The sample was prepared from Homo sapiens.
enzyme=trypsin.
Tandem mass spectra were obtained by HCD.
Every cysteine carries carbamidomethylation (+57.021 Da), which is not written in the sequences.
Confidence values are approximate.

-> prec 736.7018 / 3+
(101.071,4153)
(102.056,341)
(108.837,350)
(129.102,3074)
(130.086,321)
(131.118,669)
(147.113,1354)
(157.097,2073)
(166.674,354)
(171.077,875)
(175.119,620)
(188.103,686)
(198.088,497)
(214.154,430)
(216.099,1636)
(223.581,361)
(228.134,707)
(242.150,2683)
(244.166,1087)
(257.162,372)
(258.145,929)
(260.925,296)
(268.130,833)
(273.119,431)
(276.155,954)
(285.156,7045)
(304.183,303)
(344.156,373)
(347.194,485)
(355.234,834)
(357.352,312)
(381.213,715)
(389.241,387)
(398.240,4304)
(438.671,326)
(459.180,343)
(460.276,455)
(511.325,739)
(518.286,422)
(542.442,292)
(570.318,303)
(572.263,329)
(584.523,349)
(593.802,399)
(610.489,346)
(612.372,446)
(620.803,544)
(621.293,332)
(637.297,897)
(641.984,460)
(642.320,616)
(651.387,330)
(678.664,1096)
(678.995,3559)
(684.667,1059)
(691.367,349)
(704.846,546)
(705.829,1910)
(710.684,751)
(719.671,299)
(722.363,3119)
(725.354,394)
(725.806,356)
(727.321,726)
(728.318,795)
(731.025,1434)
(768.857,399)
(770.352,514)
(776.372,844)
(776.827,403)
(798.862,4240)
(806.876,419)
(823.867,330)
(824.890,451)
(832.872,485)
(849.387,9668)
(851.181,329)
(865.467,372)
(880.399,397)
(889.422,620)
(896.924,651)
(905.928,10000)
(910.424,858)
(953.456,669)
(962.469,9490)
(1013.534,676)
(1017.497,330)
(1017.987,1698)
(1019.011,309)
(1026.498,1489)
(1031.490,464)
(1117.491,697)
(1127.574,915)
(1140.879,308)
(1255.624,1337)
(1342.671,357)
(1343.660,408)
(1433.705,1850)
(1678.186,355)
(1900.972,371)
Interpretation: [+43.0058]-LQLLTGEHRPEDEEELEK
Confidence: 99%
Alternatives: nothing close
Modifications: carbamylation on the N-terminus
Elemental formula: C93H150N26O36
Bonds covered: 14 of 17
Protein: Metaxin-1 (MTX1, Q13505)
Protein's organism: Homo sapiens
Measured neutral mass: 2207.084 Da
Peaks accounted for: y1 +K 147.113, y2 +E 276.155, y3 +L 389.241, y4 +E 518.286, y6 +EE 776.372, y9 +PED 1117.491, y10²⁺ +R 637.297, y11²⁺ +H 705.829, y12²⁺ +E 770.352, y13²⁺ +G 798.862, y14²⁺ +T 849.387, y15²⁺ +L 905.928, y16²⁺ +L 962.469, y16³⁺ 641.984, y17²⁺ +Q 1026.498, y17³⁺ 684.667, b1 +[+43.0058]-L 157.097, b2 +Q 285.156, b3 +L 398.240, b4 +L 511.325, b5 +T 612.372, b15²⁺ 910.424, b17²⁺ +LE 1031.490, y1-NH3 130.086, y2-H2O 258.145, y15-H2O²⁺ 896.924, y16-H2O²⁺ 953.456, y17-H2O²⁺ 1017.497, y17-NH3²⁺ 1017.987, b2-NH3 268.130, b3-NH3 381.213, b6-H2O 651.387, a1 129.102, a2 257.162, p-NH3³⁺ 731.025, int QL-CO 214.154, int QL 242.150, int QLL 355.234, immonium Q 101.071, immonium E 102.056, y16³⁺ M+1 642.320